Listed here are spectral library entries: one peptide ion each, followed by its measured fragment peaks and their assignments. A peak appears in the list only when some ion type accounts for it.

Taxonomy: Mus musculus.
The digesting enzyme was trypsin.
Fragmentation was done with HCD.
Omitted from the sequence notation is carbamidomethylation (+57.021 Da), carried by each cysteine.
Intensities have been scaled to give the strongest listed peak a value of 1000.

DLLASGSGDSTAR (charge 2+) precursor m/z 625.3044
(141.07 33) "AS-H2O internal"
(157.13 134) "LA-CO internal"
(159.08 38) "AS internal"
(175.12 138) "y1"
(185.13 82) "LA internal"
(201.12 752) "a2"
(229.12 1000) "b2"
(342.20 313) "b3"
(413.24 80) "b4"
(434.24 280) "y4"
(549.25 51) "y5"
(559.27 222) "y12-NH3^2"
(606.29 165) "y6"
(693.32 134) "y7"
(750.33 408) "y8"
(819.36 69) "y9-H2O"
(820.34 44) "y9-NH3"
(837.37 965) "y9"
(890.40 95) "y10-H2O"
(891.39 42) "y10-NH3"
(908.41 979) "y10"
(1021.49 219) "y11"
Estimated probability: 0.99